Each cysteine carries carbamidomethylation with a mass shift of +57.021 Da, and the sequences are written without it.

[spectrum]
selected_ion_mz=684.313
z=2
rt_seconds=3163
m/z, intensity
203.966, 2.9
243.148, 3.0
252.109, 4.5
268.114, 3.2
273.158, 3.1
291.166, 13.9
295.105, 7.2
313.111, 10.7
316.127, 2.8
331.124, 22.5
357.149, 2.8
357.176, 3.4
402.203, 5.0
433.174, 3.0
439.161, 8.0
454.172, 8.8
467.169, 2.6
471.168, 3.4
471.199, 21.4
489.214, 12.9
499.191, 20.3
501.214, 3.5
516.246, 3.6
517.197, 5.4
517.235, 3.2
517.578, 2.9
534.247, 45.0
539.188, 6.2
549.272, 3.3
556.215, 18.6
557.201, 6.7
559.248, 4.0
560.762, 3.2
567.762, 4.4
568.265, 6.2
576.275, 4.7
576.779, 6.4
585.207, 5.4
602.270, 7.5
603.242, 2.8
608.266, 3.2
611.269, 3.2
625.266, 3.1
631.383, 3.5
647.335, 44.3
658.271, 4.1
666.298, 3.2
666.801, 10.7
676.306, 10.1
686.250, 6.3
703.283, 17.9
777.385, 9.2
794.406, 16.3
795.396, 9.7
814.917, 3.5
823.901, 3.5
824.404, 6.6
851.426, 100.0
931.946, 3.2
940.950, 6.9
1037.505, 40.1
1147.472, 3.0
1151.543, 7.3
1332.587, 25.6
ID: ESNWGFINESGK
Match probability: 0.99
PTMs: none; Calculated monoisotopic mass: 1366.6153 Da; Explained intensity: 64%; Bond coverage: 7 of 11; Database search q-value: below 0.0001; Measured neutral mass: 1366.611 Da
Peak identities: y8 851.426, y5 534.247, y6 647.335, y9 1037.505, b3 331.124, b4-18 499.191, b5-18 556.215, b6-18 703.283, y7 794.406, y3 291.166, b3-18 313.111, y7-17 777.385, y10 1151.543, b5-17 557.201, y10^2+i 576.779, b4 517.197, y4-18 402.203, y10^2 576.275, y10-17^2 567.762, y5-18 516.246, internal INE 357.176, y11-17^2 611.269, y3-18 273.158, b10-17 1147.472

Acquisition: Species of origin: Flavobacterium johnsoniae. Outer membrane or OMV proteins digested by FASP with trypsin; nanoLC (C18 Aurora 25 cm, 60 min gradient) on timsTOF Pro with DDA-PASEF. Conditions of this sample: medium: CYE medium. Digestion: trypsin. Instrument for these spectra: timsTOF Pro.